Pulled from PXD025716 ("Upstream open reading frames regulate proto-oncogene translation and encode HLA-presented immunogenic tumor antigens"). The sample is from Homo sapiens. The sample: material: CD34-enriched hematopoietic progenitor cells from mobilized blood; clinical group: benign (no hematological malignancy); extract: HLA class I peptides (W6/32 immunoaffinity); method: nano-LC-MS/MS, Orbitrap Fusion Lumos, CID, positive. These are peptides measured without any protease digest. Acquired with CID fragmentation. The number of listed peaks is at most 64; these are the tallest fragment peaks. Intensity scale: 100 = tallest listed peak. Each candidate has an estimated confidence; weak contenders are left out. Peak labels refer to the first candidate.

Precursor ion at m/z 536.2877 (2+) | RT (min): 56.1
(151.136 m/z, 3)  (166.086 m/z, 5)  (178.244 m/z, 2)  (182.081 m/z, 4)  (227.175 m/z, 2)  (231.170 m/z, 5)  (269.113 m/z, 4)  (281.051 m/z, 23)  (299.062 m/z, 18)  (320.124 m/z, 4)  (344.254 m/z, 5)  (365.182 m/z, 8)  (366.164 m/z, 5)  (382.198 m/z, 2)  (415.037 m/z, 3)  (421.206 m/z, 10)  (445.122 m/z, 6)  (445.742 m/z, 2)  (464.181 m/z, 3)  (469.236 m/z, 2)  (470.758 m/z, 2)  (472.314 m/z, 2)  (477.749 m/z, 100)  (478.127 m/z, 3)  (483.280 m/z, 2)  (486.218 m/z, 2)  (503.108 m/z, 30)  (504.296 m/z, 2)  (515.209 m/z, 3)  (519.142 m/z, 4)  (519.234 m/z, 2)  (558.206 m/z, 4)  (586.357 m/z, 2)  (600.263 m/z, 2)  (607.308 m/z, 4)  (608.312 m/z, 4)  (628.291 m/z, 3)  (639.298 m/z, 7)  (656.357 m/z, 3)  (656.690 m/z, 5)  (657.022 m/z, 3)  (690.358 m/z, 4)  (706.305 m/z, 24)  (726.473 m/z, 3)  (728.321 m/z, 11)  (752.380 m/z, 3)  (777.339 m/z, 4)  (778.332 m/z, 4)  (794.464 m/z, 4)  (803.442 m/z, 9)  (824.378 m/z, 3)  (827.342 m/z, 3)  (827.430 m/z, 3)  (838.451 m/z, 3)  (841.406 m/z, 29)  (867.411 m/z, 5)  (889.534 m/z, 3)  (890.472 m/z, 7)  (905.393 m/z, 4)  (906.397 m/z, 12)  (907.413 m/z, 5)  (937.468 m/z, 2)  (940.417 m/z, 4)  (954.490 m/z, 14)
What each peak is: y2 +LV at 231.170 | y3 +L at 344.254 | y4 +Q at 472.314 | y5 +N at 586.357 | b4 at 486.218 | b5 +N at 600.263 | b6 +Q at 728.321 | b7 +L at 841.406 | b8 +L at 954.490 | b7-NH3 at 824.378 | b8-NH3 at 937.468
Plausible peptides:
* IQDENQLLV, probability 99%
PTMs: none
Theoretical neutral mass: 1070.5608 Da
Error: +0.1 ppm
Matched intensity: 17%
Protein match: Syntaxin-11 (STX11, O75558)
Position in protein: 51-59
Organism: Homo sapiens
Precursor neutral mass: 1070.561 Da
Likely interfering peptide: GFDLSEEKF, charge 2, m/z 536.25; its peaks: y1 at 166.086 | b3 at 320.124 | y5 at 639.298 | y6 at 752.380 | b7 at 778.332 | y7 at 867.411